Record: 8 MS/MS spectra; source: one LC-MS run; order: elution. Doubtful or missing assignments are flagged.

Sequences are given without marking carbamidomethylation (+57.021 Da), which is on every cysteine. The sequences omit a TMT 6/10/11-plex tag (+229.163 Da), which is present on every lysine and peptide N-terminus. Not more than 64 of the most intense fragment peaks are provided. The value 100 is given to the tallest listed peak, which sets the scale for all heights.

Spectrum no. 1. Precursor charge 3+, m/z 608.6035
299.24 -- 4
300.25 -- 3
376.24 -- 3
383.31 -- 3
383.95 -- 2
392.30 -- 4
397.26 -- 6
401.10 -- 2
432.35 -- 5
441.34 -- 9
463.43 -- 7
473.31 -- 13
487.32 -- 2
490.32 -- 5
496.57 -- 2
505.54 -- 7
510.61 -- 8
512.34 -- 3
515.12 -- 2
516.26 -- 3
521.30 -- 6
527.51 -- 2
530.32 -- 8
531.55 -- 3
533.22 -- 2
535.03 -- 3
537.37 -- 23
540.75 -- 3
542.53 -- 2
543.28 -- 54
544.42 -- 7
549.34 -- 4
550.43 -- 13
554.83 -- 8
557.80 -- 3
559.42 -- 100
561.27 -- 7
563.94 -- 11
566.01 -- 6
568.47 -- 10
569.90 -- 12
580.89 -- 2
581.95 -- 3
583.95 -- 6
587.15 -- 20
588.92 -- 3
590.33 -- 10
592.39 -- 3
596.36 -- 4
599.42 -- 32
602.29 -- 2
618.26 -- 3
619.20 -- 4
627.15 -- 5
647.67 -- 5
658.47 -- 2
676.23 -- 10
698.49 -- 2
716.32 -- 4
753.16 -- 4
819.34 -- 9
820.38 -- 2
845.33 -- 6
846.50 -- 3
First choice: RGS(ph)SS(ph)DEEGGPK, probability 60% / RGSS(ph)S(ph)DEEGGPK, probability 25% / RGS(ph)S(ph)SDEEGGPK, probability 10%
Positional isomers that this scan does not fully resolve.
Protein: A-kinase anchor protein 12 (AKAP12, Q02952)
Fragment annotation for the first candidate: y4 587.15, y2 473.31, b10 2+ or b11-H3PO4 2+ 676.23, b6-H3PO4 2+ 441.34, y3 530.32, y1 376.24

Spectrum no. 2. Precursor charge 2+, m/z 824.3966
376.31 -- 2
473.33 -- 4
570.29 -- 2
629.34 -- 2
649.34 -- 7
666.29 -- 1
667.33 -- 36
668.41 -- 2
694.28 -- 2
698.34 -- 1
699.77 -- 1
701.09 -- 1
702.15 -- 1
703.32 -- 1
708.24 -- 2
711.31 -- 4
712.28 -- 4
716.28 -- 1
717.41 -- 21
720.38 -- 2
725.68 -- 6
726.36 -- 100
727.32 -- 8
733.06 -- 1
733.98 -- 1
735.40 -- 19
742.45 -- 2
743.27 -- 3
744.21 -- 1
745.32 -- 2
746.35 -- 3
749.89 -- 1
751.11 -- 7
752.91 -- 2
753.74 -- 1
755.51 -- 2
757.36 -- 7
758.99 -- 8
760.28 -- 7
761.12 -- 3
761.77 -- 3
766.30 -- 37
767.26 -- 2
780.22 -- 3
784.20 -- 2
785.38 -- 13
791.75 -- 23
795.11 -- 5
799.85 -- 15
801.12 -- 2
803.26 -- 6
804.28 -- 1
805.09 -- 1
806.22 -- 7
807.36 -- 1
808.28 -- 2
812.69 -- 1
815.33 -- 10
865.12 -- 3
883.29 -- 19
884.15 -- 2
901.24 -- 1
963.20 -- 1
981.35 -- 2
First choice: SRSS(ph)SS(ph)PPPK, probability 40% / SRS(ph)SSS(ph)PPPK, probability 35% / S(ph)RSSSS(ph)PPPK, probability 20%
Positional isomers that this scan does not fully resolve.
Protein: Serine/arginine repetitive matrix protein 2 (SRRM2, Q9UQ35)
Fragment annotation for the first candidate: y4 667.33, b6-H3PO4 883.29, parent-H2O 2+ 815.33, y4-H2O 649.34, b6 981.35, y3 570.29, b6-H3PO4 isotope 884.15, y4 isotope 668.41, b4-H3PO4 629.34

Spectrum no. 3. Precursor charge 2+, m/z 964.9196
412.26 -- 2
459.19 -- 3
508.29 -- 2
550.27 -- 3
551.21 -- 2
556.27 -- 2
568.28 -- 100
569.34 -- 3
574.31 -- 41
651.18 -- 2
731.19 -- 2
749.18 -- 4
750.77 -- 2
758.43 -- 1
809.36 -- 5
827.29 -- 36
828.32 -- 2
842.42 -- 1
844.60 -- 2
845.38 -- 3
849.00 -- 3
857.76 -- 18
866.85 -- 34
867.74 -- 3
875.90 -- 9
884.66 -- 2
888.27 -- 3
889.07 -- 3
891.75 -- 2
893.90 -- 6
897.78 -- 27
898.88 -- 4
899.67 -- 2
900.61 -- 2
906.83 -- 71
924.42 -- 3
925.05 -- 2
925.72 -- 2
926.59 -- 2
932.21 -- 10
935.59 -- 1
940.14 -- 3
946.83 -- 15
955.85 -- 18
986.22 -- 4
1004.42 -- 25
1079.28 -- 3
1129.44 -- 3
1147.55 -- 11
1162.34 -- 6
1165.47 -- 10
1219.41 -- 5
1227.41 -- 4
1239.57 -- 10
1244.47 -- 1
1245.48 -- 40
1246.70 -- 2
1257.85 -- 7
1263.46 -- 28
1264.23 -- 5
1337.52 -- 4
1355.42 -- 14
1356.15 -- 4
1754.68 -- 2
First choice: TQDPSS(ph)PGTT(ph)PPQAR, probability 90% / TQDPSS(ph)PGT(ph)TPPQAR, probability 5%
Positional isomers that this scan does not fully resolve.
Elemental formula: C71[13C]4H124N21[15N]O33P2 | Theoretical neutral mass: 1927.8281 Da | Precursor mass error: -1.8 ppm | Bond coverage: 8 of 14 | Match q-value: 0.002 | Protein: Chromatin assembly factor 1 subunit B (CHAF1B, Q13112) | Order taken from the database: T1-Q2, P4-S5, P7-G8, P11-A14
Fragment annotation for the first candidate: y5 568.28, b3 574.31, b6-H3PO4 827.29, b10-H3PO4 1263.46, y9 1004.42, parent-H2O 2+ 955.85, y12 1355.42, b9-H2O 1162.34, y8-H3PO4 809.36, y12-H2O 1337.52, y6 749.18, y5-H2O 550.27, y5 isotope 569.34, b8 1079.28, b2 459.19, b7-H3PO4 924.42, b3-H2O 556.27, y6-H3PO4 651.18, b14 1754.68, b6-H3PO4 isotope 828.32, b5 758.43

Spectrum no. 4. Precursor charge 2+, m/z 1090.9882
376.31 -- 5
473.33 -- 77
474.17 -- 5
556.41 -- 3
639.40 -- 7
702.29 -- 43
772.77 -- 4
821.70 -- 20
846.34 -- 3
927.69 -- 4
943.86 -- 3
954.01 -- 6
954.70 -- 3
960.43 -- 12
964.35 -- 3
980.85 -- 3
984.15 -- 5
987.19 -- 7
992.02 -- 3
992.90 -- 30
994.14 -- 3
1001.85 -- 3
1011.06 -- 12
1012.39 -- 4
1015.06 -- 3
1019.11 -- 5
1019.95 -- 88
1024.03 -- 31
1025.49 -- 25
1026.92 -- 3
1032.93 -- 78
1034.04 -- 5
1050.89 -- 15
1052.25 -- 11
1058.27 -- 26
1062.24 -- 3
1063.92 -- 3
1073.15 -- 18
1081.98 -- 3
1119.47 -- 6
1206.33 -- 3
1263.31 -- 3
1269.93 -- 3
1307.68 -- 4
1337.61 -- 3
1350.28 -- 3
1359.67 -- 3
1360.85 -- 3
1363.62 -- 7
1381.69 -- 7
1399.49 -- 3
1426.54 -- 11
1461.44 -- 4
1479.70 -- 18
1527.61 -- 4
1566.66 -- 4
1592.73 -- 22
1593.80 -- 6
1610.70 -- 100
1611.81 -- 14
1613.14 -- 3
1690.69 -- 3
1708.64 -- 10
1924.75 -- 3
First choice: GADNDGSGSESGYTT(ph)PK, probability 98%
Elemental formula: C81[13C]8H140N21[15N]2O38P | Theoretical neutral mass: 2179.9676 Da | Precursor mass error: -2.7 ppm | Bond coverage: 7 of 16 | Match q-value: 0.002 | Protein: FMR1-interacting protein NUFIP2 (NUFIP2, Q7Z417) | Order taken from the database: G1-D5, G6-S7, G8-E10, S11-Y13
Fragment annotation: y14-H3PO4 or b15-H3PO4 1610.70, y2 473.33, b5 702.29, y12 1479.70, b13 1426.54, b15 or y14 1708.64, y12-H3PO4 1381.69, b10 1119.47, y2 isotope 474.17, y1 376.31, b14 1527.61, parent-H2O 2+ 1081.98, b7 846.34, y3-H3PO4 556.41

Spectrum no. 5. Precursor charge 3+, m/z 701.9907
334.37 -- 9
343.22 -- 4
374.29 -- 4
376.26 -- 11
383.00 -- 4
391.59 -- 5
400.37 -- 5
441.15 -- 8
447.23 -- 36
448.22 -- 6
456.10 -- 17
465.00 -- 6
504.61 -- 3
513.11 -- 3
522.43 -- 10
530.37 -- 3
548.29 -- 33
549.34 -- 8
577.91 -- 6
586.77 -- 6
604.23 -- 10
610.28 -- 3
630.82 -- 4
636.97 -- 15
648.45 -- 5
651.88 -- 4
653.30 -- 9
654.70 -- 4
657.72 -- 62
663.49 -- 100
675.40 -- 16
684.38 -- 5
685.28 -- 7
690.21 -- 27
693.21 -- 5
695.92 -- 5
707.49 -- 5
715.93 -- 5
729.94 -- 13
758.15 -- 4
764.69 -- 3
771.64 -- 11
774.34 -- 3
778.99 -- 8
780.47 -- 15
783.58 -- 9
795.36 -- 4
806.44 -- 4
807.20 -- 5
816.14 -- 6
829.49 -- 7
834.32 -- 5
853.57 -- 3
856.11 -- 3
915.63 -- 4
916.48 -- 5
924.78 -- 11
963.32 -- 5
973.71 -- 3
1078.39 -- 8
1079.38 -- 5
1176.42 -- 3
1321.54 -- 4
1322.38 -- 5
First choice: AAS(ph)YTEEDENHTAK, probability 65% / AASYT(ph)EEDENHTAK, probability 35%
Positional isomers that this scan does not fully resolve.
Protein: Desmoglein-2 (DSG2, Q14126)
Fragment annotation for the first candidate: y2 447.23, y3 548.29, b12-H3PO4 2+ 780.47, b11-H3PO4 2+ 729.94, y1 376.26, y7 2+ or b7-H2O 2+ 522.43, b4-H3PO4 or b9-H3PO4 2+ 604.23, y11 2+ 783.58, b9 2+ 653.30, b3-H3PO4 441.15, b8-H3PO4 1078.39, b11 2+ 778.99, y3 isotope 549.34, y4 685.28, b12 2+ 829.49, y2 isotope 448.22, b13-H3PO4 2+ 816.14, y8 2+ 586.77, b8-H3PO4 isotope 1079.38, b6-H3PO4 834.32, b7-H3PO4 963.32, b10-H3PO4 1321.54, y13-H3PO4 2+ 853.57, y3-H2O 530.37, b8 1176.42

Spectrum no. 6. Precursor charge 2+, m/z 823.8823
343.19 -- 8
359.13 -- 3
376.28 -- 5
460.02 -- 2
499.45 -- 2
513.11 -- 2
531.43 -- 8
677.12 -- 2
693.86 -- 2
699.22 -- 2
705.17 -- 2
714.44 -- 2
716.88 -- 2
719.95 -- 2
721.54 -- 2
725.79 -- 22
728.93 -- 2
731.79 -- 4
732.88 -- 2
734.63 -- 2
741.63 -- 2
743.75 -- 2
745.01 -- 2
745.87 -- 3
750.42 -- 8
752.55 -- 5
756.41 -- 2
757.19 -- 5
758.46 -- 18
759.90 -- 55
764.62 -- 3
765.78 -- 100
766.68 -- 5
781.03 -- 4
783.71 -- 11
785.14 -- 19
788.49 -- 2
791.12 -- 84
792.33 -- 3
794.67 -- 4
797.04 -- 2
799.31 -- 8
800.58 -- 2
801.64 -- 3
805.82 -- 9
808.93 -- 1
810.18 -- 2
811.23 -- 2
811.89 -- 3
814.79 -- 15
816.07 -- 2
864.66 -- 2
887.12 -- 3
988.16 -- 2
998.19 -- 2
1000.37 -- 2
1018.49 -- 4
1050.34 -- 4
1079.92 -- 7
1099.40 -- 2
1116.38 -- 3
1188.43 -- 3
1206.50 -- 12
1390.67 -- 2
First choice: ETAPTSAYSS(ph)PAR, probability 75% / ETAPTSAYS(ph)SPAR, probability 25%
Positional isomers that this scan does not fully resolve.
Protein: Heat shock 70 kDa protein 12A (HSPA12A, O43301)
Fragment annotation for the first candidate: y6 759.90, parent-H2O 2+ 814.79, b10-H3PO4 1206.50, b6-NH3 799.31, y3 343.19, y10-H3PO4 1018.49, b8 1050.34, b1 359.13, y10 1116.38

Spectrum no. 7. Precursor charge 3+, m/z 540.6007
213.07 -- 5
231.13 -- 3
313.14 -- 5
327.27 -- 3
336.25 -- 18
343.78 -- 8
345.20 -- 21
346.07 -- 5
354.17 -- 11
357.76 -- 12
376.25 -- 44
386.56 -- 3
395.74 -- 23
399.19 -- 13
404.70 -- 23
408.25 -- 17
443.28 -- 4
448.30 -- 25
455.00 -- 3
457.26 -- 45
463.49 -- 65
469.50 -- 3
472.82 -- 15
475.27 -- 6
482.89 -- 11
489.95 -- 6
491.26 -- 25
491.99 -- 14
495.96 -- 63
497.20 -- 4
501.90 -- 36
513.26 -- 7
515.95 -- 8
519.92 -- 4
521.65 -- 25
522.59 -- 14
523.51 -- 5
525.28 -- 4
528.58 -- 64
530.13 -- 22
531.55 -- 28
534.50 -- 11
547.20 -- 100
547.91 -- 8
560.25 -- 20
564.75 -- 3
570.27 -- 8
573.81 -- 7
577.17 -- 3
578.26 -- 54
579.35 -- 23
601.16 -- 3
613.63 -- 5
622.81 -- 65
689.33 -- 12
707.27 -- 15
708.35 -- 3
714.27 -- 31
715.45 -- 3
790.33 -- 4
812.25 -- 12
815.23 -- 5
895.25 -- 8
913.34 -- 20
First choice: TSNS(ph)LTEDSK, probability 45% / TS(ph)NSLTEDSK, probability 30% / T(ph)SNSLTEDSK, probability 25%
Positional isomers that this scan does not fully resolve.
Protein: TP53-binding protein 1 (TP53BP1, Q12888)
Fragment annotation for the first candidate: b9 2+ 622.81, y7-H3PO4 2+ 495.96, y3 578.26, b6 2+ 457.26, y1 376.25, b5-H3PO4 714.27, b7 2+ 521.65, b6-H2O 2+ 448.30, y5-H2O 2+ 395.74, y5 2+ 404.70, b8-H3PO4 2+ 530.13, y3-H2O 560.25, b6 913.34, b6-H3PO4 2+ 408.25, b7-H3PO4 2+ 472.82, y4 707.27, y4-H2O 689.33, b5-H3PO4 2+ 357.76, b5 812.25, y4 2+ 354.17, parent-H2O 3+ 534.50, b8-H2O 2+ 570.27, b9-H3PO4 2+ 573.81, y5-H2O 790.33, y4 isotope 708.35, b4-H3PO4 601.16, b5-H3PO4 isotope 715.45

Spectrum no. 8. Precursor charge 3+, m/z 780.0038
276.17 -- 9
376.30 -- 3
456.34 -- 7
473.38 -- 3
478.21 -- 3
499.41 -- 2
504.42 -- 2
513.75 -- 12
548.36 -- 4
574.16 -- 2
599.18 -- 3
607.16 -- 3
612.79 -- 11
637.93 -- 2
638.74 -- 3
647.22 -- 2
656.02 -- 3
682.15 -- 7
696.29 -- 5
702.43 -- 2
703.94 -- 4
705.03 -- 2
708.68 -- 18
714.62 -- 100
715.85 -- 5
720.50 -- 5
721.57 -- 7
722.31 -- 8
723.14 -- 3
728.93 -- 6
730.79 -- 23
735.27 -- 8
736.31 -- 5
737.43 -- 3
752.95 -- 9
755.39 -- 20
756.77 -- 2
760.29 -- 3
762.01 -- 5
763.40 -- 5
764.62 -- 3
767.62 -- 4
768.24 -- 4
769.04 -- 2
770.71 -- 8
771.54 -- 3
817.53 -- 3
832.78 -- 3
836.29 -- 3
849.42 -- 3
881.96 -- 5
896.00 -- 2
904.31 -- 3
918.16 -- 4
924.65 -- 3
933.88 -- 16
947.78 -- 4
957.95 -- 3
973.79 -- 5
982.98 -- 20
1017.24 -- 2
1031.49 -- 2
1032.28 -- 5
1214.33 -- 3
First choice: LRPISDDS(ph)ES(ph)IEESDTR, probability 98%
Elemental formula: C86[13C]4H151N24[15N]O43P2 | Theoretical neutral mass: 2336.9977 Da | Precursor mass error: -3.5 ppm | Bond coverage: 7 of 16 | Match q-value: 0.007 | Protein: Centromere protein U (CENPU, Q71F23) | Order taken from the database: L1-R2, P3-D6, S8-S10, I11-E12, S14-D15, T16-R17
Fragment annotation: y11 2+ 714.62, b15-H3PO4 2+ 982.98, b7 2+ 513.75, b9-H3PO4 2+ 612.79, b11-H3PO4 2+ 752.95, y2 276.17, b13-H3PO4 2+ 881.96, b10-H3PO4 2+ 696.29, b8-H3PO4 2+ 548.36, y7 849.42, y5 607.16, b12-H3PO4 2+ 817.53, y4 478.21, b2 499.41

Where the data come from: Organism of origin: Homo sapiens. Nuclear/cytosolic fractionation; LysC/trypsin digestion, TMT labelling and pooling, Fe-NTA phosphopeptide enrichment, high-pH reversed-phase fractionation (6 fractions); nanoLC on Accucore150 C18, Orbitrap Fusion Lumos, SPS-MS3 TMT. Recorded for this sample: strain: HEK293T; material: cells; extract: phosphopeptide enrichment (Fe-NTA); fraction: 2. The proteins underwent trypsin digestion. Tandem mass spectra were obtained on Orbitrap Fusion Lumos by means of CID fragmentation. Fragment masses are of low resolution, good to about 0.5 m/z.